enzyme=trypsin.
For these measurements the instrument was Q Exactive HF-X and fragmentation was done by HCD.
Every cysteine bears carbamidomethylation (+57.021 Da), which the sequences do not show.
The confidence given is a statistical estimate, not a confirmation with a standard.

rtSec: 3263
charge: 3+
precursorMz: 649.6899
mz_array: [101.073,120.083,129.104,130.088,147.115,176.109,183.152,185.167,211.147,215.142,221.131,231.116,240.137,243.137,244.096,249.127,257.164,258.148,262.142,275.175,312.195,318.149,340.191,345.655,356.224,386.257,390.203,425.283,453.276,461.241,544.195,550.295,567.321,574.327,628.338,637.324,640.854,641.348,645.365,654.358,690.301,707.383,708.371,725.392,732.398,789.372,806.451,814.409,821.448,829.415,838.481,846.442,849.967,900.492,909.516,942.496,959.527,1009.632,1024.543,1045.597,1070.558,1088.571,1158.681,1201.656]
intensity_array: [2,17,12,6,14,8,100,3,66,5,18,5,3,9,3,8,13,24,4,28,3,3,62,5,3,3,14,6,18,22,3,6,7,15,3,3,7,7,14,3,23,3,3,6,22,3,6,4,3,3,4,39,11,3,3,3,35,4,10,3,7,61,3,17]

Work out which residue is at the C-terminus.
Lysine, i.e. K.

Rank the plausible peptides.
FTSPVRPFILVPSEDDK
Assignment confidence: 99%

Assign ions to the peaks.
120.083 F immonium; 129.104 y1-H2O+; 130.088 y1-NH3+; 147.115 y1+; 221.131 a2+; 231.116 b2-H2O+; 249.127 b2+; 262.142 y2+; 318.149 b3-H2O+; 345.655 y6++; 690.301 y6+; 789.372 y7+; 806.451 y14++; 849.967 y15++; 900.492 y16++; 1045.597 b9+; 1158.681 b10+